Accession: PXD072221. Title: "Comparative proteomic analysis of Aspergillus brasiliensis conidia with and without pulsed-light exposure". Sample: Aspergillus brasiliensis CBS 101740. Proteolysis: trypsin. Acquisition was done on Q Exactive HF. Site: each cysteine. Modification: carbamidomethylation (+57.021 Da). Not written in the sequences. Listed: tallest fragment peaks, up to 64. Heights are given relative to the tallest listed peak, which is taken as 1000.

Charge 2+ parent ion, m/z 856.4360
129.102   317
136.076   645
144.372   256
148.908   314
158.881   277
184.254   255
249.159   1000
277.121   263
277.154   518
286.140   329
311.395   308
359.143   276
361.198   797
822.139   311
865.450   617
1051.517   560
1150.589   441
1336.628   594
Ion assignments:
- 136.076: Imm-Y
- 249.159: a2
- 277.154: b2
- 286.140: int VDA
- 361.198: y2
- 865.450: y6
- 1051.517: y8
- 1150.589: y9
- 1336.628: y11
Proposed peptides: {"YIVDAVADIYIDWR": "90%"}
Intensity explained: 68%
Bonds covered: 6 of 13
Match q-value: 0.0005
Residues whose order the peaks leave open: Y1-I2, D4-A5, A7-D8, I9-D12, W13-R14